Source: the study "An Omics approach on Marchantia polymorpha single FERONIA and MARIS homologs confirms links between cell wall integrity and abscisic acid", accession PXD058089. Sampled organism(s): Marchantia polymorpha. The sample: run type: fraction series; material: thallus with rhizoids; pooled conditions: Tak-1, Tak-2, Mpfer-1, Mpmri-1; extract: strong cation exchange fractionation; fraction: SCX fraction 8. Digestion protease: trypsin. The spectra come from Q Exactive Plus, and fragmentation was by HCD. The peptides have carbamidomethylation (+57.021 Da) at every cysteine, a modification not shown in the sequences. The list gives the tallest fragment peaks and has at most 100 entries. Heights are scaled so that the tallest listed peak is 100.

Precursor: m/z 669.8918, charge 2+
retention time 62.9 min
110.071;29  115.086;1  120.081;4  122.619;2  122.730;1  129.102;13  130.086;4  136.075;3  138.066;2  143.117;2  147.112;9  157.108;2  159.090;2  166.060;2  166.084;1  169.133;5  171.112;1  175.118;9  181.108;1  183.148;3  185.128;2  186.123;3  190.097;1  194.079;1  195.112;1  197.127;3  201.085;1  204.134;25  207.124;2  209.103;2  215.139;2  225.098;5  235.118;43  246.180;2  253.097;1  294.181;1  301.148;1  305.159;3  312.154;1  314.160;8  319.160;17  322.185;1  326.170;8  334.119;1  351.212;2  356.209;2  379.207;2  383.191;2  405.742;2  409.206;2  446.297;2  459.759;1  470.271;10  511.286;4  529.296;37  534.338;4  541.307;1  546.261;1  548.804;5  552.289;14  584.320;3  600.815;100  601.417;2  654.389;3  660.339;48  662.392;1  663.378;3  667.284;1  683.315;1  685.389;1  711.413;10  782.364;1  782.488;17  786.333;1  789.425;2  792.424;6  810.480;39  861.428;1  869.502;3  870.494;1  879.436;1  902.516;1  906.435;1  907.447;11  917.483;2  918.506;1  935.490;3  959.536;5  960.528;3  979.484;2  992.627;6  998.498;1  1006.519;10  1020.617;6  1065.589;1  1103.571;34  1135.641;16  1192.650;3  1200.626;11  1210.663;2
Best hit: RVVDALGVPIDGK
Probability correct: 99%
Molecular formula: C59H103N17O18
Calculated monoisotopic mass: 1337.7667 Da
Intensity explained: 35%
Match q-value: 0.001
Measured neutral mass: 1337.769 Da
Peptide ends: one end was not made by the enzyme
Order not shown by the fragments: R1-D4, P9-I10
Peaks accounted for:
b8: 810.480
y5: 529.296
y2: 204.134
y3: 319.160
a8: 782.488
b11: 1135.641
y1-H2O: 129.102
b4: 470.271
b7: 711.413
y1: 147.112
int(PID): 326.170
a10: 992.627
b10: 1020.617
y5-H2O: 511.286
y1-NH3: 130.086
y9: 869.502
y2-H2O: 186.123
b6: 654.389
int(PIDG): 383.191
b7++: 356.209
b8++: 405.742
y7: 685.389
y3-H2O: 301.148
b5: 541.307
y11-H2O: 1065.589